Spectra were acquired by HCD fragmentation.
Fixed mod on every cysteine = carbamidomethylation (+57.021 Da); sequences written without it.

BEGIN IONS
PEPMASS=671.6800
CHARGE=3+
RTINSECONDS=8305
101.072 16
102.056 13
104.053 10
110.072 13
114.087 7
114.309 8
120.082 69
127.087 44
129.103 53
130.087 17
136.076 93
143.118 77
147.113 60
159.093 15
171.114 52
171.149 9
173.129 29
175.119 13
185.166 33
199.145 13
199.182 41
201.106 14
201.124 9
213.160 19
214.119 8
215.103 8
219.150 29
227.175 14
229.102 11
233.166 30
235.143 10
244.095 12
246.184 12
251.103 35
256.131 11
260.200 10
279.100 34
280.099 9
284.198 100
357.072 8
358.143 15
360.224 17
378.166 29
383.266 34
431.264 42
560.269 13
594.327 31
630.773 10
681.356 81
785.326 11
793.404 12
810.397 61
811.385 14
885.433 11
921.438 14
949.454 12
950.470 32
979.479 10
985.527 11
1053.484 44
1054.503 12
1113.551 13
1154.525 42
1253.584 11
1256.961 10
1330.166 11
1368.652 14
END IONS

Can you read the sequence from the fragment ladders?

With m/z 671.6800 and charge 3+, the precursor has a neutral mass of 2012.018 Da.

y series, C-terminal end first, starting from the mass of water plus a proton (19.018):
y1 147.113: +128.095 = K
y2 246.184: +99.071 = V
y3 360.224: +114.040 = N
y4 431.264: +71.040 = A
y5 594.327: +163.063 = Y
y6 681.356: +87.029 = S
y7 810.397: +129.041 = E
y9 1053.484: +243.087 = a gap consistent with D + Q, or E + N, or G + W
y10 1154.525: +101.041 = T
y11 1253.584: +99.059 = V
Step from the final y ion to the whole peptide (MH+): 759.44 = residues left unassigned

Take a proton (1.007) as the start and read the b series from the N-terminus:
b2 171.114: +170.107 = a gap consistent with A + V, or G + L/I
b3 284.198: +113.084 = L/I
b4 383.266: +99.068 = V

Between the cleavages of b 383.266 and y 1253.584, by the precursor mass: 377.18 = residues left unassigned

Sequence with mass gaps: <170.107>LV<377.18>VT<243.087>ESYANVK. Read L as L or I.

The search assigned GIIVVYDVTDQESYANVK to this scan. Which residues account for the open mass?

- GI: calculated 170.106, observed 170.107
- VYD: calculated 377.159, observed 377.18
- DQ: calculated 243.086, observed 243.087
Total: 2012.010 Da calculated, 2012.018 Da from the precursor.

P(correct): 99%
Assignments: 147.11 -> y1 | 246.18 -> y2 | 360.22 -> y3 | 431.26 -> y4 | 594.33 -> y5 | 681.36 -> y6 | 810.40 -> y7 | 1053.48 -> y9 | 1154.53 -> y10 | 1253.58 -> y11 | 1368.65 -> y12 | 171.11 -> b2 | 284.20 -> b3 | 383.27 -> b4 | 129.10 -> y1-H2O | 130.09 -> y1-NH3 | 921.44 -> y8-NH3 | 143.12 -> a2 | 171.15 -> int(VV-CO) | 173.13 -> int(VT-CO) | 185.17 -> int(IV-CO) | 199.15 -> int(VV) | 199.18 -> int(II-CO) | 201.12 -> int(VT) | 213.16 -> int(IV) | 214.12 -> int(NV) | 215.10 -> int(DV) | 227.18 -> int(II) | 244.10 -> int(DQ) | 251.10 -> int(SY) | 279.10 -> int(YD) | 378.17 -> int(VYD) | 101.07 -> immonium Q | 102.06 -> immonium E | 136.08 -> immonium Y